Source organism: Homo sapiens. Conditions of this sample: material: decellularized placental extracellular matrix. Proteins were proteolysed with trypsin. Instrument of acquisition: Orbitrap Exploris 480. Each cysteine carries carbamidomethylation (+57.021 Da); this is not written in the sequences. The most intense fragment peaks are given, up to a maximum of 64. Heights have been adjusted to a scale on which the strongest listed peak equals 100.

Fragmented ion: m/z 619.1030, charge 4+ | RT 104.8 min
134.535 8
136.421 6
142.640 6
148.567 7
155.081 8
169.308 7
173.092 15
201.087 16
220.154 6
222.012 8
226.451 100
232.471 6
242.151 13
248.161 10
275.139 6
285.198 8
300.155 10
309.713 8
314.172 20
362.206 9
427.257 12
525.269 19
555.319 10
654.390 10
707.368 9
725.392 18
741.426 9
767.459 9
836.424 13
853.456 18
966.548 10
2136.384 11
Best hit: AELLQVLQSLEAVLIQTVYNTK 0.99
Modifications: none; Elemental formula: C112H189N27O35; Calculated monoisotopic mass: 2472.3839 Da; Precursor error: -0.4 ppm; Share of listed intensity explained: 50%; Cleavages seen: 11 of 21; Protein: Basement membrane-specific heparan sulfate proteoglycan core protein (HSPG2, P98160); Measured neutral mass: 2472.383 Da; Order not fixed by the main ion series: A1-E2, Q8-I15, T17-V18, T21-K22
Interpreted peaks:
  314.172 b3
  525.269 y4
  853.456 y7
  725.392 y6
  201.087 b2
  173.092 a2
  836.424 y7-NH3
  242.151 LQ internal
  427.257 b4
  555.319 b5
  654.390 b6
  300.155 EAV internal
  248.161 y2
  362.206 y3
  767.459 b7
  707.368 y6-H2O